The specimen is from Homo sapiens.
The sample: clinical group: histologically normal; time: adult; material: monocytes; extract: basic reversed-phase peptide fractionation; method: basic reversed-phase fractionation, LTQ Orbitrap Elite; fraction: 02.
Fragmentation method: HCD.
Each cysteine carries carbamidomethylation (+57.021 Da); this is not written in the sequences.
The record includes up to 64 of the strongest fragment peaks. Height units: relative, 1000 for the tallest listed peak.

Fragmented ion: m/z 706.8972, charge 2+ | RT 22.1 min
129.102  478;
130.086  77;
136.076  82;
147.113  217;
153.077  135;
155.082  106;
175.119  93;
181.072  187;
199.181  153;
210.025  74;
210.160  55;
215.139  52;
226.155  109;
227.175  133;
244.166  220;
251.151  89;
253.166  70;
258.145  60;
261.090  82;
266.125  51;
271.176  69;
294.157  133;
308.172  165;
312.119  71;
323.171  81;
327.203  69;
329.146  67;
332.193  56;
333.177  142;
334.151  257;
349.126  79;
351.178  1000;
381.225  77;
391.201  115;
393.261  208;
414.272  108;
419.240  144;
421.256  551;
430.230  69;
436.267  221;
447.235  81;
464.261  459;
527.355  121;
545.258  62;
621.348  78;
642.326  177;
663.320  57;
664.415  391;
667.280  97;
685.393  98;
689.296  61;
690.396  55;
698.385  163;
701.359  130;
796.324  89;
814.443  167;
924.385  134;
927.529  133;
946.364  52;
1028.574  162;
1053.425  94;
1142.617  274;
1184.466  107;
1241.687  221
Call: (carb)-KVNTLIRPDGEK (99%)
Mods: carbamylation on the N-terminus; Theoretical neutral mass: 1411.7783 Da; Precursor mass error: +1.1 ppm; Protein match: Large ribosomal subunit protein uL23 (RPL23A, P62750); Protein positions: 123-134; Precursor neutral mass: 1411.780 Da; Order not fixed by the main ion series: P8-D9, G10-E11
Peak annotations:
129.102: y1-H2O
130.086: y1-NH3
147.113: y1
253.166: b2-H2O
258.145: y2-H2O
271.176: b2
333.177: y3
545.258: y5
621.348: y11^2
698.385: p-NH3^2
701.359: y6
814.443: y7
927.529: y8
1028.574: y9
1142.617: y10
1241.687: y11